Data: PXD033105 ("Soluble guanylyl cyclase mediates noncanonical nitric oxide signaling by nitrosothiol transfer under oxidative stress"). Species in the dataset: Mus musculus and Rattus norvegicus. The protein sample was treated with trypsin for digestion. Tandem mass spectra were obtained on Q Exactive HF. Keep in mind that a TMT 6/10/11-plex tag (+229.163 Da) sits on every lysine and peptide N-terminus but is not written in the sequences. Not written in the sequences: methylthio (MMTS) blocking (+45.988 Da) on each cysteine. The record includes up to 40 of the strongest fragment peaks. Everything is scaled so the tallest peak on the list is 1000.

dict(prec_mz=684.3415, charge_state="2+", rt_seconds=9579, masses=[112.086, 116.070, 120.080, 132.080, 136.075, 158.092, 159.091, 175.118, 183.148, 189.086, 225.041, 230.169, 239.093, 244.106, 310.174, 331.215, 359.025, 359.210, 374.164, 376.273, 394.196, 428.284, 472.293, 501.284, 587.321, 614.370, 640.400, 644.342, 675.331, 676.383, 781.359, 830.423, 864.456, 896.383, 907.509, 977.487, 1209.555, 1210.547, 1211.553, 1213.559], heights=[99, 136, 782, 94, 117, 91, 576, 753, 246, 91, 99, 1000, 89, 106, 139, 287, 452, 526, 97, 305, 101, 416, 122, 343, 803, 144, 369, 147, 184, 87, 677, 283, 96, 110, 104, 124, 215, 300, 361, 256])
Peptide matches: {"EIDGWFSER": "very high, 99%"}
Theoretical neutral mass: 1366.6720 Da; Explained intensity: 60%; Bond coverage: 7 of 8; Neutral mass: 1366.668 Da; Residues whose order the peaks leave open: S7-E8
Fragment assignments: 112.086 (Imm-R-NH3), 120.080 (Imm-F), 158.092 (y1-NH3), 159.091 (Imm-W), 175.118 (y1), 230.169 (tag ion), 244.106 (internal GW), 331.215 (a1), 359.210 (b1), 374.164 (y3-NH3), 472.293 (b2), 587.321 (b3), 644.342 (b4), 675.331 (p-H2O(2+)), 781.359 (y6), 830.423 (b5), 896.383 (y7), 977.487 (b6)